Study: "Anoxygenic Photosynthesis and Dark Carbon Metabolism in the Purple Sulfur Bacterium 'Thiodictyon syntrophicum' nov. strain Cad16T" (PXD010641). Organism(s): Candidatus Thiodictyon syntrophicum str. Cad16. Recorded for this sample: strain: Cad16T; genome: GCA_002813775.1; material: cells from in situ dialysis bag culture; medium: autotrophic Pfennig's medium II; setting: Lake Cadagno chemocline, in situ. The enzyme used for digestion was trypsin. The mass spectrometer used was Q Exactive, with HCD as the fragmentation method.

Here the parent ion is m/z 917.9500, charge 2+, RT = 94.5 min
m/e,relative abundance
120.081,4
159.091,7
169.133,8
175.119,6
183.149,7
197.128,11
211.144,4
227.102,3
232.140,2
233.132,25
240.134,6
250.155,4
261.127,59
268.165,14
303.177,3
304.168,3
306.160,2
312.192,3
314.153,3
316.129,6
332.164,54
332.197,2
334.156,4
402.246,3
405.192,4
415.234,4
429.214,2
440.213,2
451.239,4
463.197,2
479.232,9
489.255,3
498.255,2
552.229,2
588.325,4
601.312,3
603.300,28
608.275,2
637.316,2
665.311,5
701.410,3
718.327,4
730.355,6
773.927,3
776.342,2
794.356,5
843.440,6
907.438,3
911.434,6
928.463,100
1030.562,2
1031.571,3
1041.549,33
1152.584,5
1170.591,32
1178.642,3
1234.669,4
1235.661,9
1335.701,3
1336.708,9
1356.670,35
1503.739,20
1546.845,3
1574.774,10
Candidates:
1) M[Oxidation]LAFWELPLDNWQR - 99%
Modifications: oxidation on M1 | Monoisotopic mass: 1833.8872 Da | Bonds covered: 11 of 13 | From protein: Poly(3-hydroxyalkanoate) polymerase subunit PhaE (THSYN_06905, A0A2K8UGH2) | Organism: Candidatus Thiodictyon | Observed mass: 1833.885 Da | Residues whose order the peaks leave open: M1-L2, P8-L9
Fragment matches: 175.12 y1, 303.18 y2, 489.26 y3, 603.30 y4, 718.33 y5, 928.46 y7, 1041.55 y8, 1170.59 y9, 1356.67 y10, 1503.74 y11, 1574.77 y12, 261.13 b2, 332.16 b3, 479.23 b4, 665.31 b5, 794.36 b6, 907.44 b7, 911.43 y7-17, 1152.58 y9-18, 197.13 b2-64, 268.17 b3-64, 314.15 b3-18, 415.23 b4-64, 601.31 b5-64, 730.36 b6-64, 776.34 b6-18, 843.44 b7-64, 233.13 a2, 304.17 a3, 451.24 a4, 637.32 a5, 183.15 internal LP-28, 211.14 internal LP, 306.16 internal FW-28, 316.13 internal WE, 332.20 internal LAF, 334.16 internal FW, 405.19 internal AFW, 429.21 internal WEL, 440.21 internal PLDN, 463.20 internal FWE, 120.08 imm. F, 159.09 imm. W
Probably co-isolated: TGEPLTGFDTIIWAVGR, 2+, precursor 916.98. Ions: 232.14 y2, 402.25 y4, 498.26 b5, 588.33 y5, 701.41 y6, 1030.56 y9, 1335.70 y12